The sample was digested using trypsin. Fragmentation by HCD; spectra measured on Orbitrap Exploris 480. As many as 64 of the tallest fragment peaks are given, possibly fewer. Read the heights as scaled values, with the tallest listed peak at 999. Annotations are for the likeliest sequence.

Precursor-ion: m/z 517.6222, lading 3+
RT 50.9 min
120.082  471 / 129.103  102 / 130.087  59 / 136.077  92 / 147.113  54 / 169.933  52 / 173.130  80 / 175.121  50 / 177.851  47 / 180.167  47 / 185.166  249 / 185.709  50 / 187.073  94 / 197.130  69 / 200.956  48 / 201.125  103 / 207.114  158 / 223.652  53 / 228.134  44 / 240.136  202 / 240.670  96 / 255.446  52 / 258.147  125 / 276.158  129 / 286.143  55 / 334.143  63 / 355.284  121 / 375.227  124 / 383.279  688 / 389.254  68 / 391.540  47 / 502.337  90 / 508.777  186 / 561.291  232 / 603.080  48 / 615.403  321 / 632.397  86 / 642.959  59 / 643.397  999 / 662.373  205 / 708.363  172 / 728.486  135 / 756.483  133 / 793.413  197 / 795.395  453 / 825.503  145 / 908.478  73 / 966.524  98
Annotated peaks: 147.11 y1 +K, 276.16 y2 +E, 375.23 y3 +V, 561.29 y5 +GE, 708.36 y6 +F, 795.40 y7 +S, 908.48 y8 +L, 383.28 b3 +RII, 240.67 b4^2+ +P, 643.40 b5 +Y, 756.48 b6 +L, 129.10 y1-H2O, 130.09 y1-NH3, 258.15 y2-H2O, 825.50 b7-H2O, 355.28 a3, 615.40 a5, 728.49 a6, 173.13 int(LS-CO), 187.07 int(GE), 201.13 int(LS), 286.14 int(GEV), 334.14 int(FGE), 120.08 imm. F, 136.08 imm. Y
Candidate: RIIPYLSFGEVEK, high, 99%
Modifications: none
Molecular formula: C73H115N17O20
Calculated monoisotopic mass: 1549.8504 Da
Share of listed intensity explained: 70%
Bond coverage: 9 of 12
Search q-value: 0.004
Measured neutral mass: 1549.845 Da
Specificity: one end was not made by the enzyme
Residues the ladder does not order: R1-I3, G9-E10